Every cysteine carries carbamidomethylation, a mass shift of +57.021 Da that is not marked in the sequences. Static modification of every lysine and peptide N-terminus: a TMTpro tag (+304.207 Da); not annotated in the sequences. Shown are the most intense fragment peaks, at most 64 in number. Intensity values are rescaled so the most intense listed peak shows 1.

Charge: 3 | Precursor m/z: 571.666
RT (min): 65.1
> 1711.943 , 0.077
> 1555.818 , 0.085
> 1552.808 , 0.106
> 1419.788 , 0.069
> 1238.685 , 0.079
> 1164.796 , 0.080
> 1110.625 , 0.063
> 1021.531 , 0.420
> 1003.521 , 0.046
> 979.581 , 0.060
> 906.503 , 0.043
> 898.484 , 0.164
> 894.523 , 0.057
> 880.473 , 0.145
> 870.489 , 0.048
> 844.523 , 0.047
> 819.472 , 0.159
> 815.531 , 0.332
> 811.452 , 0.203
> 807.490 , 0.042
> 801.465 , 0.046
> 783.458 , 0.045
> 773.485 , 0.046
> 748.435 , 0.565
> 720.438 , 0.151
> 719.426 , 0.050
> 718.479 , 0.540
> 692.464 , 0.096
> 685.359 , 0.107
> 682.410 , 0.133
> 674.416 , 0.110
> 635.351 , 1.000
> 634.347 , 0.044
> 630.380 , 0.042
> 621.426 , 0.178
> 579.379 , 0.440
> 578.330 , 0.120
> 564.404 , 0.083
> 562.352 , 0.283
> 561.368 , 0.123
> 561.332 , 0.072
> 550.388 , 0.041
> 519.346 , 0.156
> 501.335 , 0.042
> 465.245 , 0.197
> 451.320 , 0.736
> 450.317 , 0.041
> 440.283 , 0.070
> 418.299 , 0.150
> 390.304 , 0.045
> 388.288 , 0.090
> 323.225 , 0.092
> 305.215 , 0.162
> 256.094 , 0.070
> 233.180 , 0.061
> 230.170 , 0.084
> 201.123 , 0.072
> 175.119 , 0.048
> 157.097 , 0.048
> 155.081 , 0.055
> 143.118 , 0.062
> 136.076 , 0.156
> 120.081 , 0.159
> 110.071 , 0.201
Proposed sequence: CLGLASDIQK (0.99)
PTMs: only the fixed ones | Molecular formula: C62[13C]14H131N15[15N]4O22S | Calculated mass: 1711.9788 Da | Backbone bonds with an ion: 9 of 9 | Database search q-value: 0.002 | From protein: Biliverdin reductase A (Blvra, P46844) | Protein positions: 280-289 | Protein's organism: Rattus norvegicus | Termini: one end was not made by the enzyme | Order not fixed by the main ion series: none
Identified fragments:
635.351,b3
451.320,y1
748.435,b4
579.379,y2
1021.531,b7
562.352,y2-NH3
465.245,b1
305.215,intact tag
819.472,b5
720.438,a4
561.368,y2-H2O
578.330,b2
692.464,y3
894.523,y5
801.465,b5-H2O
1003.521,b7-H2O
906.503,b6
807.490,y4

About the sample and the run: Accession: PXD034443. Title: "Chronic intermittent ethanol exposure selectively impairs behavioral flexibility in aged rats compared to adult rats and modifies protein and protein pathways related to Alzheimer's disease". The sample was obtained from Rattus norvegicus. Recorded for this sample: material: hippocampus; time: aged (70 weeks old at start); tmt mix: ethanol gavage and water gavage rats; fraction: 8. The digestion used trypsin. The instrument used was Q Exactive HF.